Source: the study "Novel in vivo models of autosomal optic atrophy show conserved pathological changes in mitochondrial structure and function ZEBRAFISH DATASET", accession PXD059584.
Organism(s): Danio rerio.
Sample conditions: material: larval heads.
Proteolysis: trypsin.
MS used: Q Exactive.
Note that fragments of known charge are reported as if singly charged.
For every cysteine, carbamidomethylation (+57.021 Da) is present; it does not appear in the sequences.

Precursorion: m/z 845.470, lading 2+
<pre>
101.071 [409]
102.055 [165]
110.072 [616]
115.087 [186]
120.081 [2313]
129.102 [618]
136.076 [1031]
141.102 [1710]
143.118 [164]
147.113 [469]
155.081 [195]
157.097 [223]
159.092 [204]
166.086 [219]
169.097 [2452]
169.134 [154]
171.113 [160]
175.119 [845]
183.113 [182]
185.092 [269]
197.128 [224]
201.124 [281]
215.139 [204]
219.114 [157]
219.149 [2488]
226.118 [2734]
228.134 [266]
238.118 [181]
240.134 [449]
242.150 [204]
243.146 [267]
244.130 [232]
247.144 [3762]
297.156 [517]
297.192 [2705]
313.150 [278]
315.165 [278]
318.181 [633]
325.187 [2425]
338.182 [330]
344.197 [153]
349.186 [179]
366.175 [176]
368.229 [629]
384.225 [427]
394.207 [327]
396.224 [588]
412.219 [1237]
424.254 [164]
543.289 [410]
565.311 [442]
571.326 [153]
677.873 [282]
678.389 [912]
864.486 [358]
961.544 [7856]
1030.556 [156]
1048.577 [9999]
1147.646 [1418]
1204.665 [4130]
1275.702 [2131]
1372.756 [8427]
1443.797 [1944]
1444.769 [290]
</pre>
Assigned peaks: [(1048.577, "y9"), (1372.756, "y13"), (961.544, "y8"), (1204.665, "y11"), (247.144, "b2"), (226.118, "internal PAG"), (219.149, "a2"), (169.097, "internal AP"), (325.187, "internal PAGV"), (120.081, "immonium F"), (1275.702, "y12"), (1443.797, "y14"), (141.102, "internal AP-CO"), (1147.646, "y10"), (412.219, "internal PAGVS"), (136.076, "immonium Y"), (678.389, "y5"), (175.119, "y1"), (318.181, "b3"), (129.102, "internal GV-CO"), (297.156, "internal APAG"), (240.134, "internal APA"), (565.311, "y4"), (543.289, "b6"), (864.486, "y7"), (338.182, "y2"), (677.873, "y13-H2O++"), (315.165, "internal AGVS"), (185.092, "internal SP"), (228.134, "internal LN"), (244.130, "internal GVS"), (157.097, "internal GV"), (219.114, "internal FA")]
Candidate: VFAPAGVSPSVLNLYR, very high, 99%
Modifications: none
Elemental formula: C79H124N20O21
Share of listed intensity explained: 86%
Bonds covered: 12 of 15
Neutral mass: 1688.925 Da
Order taken from the database: V1-F2, S10-V11, N13-L14